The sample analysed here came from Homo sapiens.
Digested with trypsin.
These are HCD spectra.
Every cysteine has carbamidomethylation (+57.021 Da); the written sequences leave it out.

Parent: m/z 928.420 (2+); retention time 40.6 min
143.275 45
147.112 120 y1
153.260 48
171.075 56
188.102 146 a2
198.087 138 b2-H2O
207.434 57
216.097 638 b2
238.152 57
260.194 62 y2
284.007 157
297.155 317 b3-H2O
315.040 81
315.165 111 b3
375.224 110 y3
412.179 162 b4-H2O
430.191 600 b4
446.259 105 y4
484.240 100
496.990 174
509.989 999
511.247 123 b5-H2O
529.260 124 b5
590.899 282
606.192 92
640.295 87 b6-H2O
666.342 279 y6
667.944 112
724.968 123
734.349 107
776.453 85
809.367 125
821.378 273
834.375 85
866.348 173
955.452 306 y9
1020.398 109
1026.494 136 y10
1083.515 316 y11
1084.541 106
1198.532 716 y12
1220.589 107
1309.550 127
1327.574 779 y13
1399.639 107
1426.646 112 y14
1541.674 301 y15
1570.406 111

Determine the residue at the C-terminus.
Lysine [K].

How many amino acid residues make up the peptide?
Residue count: 18.

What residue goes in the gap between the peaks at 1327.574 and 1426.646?
The separation is 99.072, consistent with valine (V) at residue mass 99.068.

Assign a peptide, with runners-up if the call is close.
NTVDVEN[Deamidated]GASMAGYADLK (confidence 0.99)

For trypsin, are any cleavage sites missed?
Count: 0.

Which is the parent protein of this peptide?
Coiled-coil domain-containing protein 126 (CCDC126, Q96EE4), residues 66 to 83.

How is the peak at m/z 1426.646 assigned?
It is y14 at m/z 1426.646: the last 14 residues (VENGASMAGYADLK), charge 1+.